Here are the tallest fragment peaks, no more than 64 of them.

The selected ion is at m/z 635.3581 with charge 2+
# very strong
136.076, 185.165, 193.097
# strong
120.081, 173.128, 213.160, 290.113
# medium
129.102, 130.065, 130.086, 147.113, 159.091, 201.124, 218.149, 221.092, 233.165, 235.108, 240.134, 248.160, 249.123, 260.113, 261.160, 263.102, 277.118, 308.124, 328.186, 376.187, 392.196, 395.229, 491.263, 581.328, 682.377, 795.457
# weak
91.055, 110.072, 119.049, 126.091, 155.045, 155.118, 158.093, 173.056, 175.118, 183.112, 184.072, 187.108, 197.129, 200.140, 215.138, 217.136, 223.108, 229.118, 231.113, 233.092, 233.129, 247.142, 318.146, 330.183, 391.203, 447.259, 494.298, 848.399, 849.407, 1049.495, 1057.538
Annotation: a2 at 185.17 | b2 at 213.16 | F immonium at 120.08 | y1-H2O at 129.10 | b3 at 328.19 | y1 at 147.11 | y1-NH3 at 130.09 | y3 at 395.23 | y2 at 248.16 | y6 at 682.38 | internal LDF at 376.19 | y5 at 581.33 | y7 at 795.46 | y4 at 494.30
Candidates, best first: {"VLDFITSVFTK": "99%"}
Elemental formula: C61H96N12O17
Calculated mass: 1268.7016 Da
Bonds covered: 9 of 10
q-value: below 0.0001
Neutral mass: 1268.702 Da
Order not fixed by the main ion series: V1-L2

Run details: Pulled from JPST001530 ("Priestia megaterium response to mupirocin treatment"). The sample under study is from Priestia megaterium NBRC 15308 = ATCC 14581. Experimental condition: strain: NBRC 15308 (ATCC 14581). The digest was prepared with trypsin. The mass spectrometer used for acquisition was Q Exactive.